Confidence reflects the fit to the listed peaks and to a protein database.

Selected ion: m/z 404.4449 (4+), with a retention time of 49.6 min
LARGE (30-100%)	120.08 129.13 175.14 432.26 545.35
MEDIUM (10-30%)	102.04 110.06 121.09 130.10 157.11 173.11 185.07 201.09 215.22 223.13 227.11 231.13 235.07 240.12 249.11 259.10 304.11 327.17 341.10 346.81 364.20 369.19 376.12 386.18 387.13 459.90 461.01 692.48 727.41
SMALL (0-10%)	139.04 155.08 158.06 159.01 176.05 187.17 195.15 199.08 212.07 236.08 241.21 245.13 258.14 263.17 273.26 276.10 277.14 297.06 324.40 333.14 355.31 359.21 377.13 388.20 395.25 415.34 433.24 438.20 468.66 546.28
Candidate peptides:
1) NC(+57.02)KEFEDFLKER (confidence 0.99)
Chemical formula: C70H107N19O23S; Calculated monoisotopic mass: 1613.7508 Da; Precursor error: -0.2 ppm; Intensity explained: 34%; Backbone bonds with an ion: 6 of 11; Species: Mus musculus; Neutral mass: 1613.750 Da
Ion assignments: 120.08 Imm-F, 157.11 y1-H2O, 175.14 y1, 273.26 y4++, 304.11 y2, 386.18 b3-NH3, 432.26 y3, 433.24 y3 isotope, 468.66 y7++, 545.35 y4, 546.28 y4 isotope, 692.48 y5

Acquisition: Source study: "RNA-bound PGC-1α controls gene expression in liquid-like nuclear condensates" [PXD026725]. Species sampled: Mus musculus. Proteolysis: trypsin. Low-resolution MS/MS; allow 0.5 m/z on fragment masses.